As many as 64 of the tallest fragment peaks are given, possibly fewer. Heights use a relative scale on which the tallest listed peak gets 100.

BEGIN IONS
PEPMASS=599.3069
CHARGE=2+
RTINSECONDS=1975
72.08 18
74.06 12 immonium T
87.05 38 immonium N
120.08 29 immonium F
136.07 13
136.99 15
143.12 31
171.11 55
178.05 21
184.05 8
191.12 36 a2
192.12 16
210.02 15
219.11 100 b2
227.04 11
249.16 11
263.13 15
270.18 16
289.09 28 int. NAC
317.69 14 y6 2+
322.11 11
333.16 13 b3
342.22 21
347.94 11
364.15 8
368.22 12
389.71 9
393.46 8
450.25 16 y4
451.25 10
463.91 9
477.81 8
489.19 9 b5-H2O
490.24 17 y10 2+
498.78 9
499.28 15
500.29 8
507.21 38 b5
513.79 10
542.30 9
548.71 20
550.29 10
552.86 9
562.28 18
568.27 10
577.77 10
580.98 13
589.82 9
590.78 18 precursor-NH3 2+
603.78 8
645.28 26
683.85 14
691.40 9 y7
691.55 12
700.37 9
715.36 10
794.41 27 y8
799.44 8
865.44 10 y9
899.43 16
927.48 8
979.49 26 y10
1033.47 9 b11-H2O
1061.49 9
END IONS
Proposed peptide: FANACGAITTTK, probability 0.90
Mods: none
Share of listed intensity explained: 42%
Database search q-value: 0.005
Observed mass: 1196.599 Da

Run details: This sample is of Morus alba origin. Sample conditions: material: suspension culture cells; extract: total protein, phenol extraction, tryptic digest. Enzymatic digestion was performed using trypsin. Measured on 6550 iFunnel Q-TOF LC/MS (CID).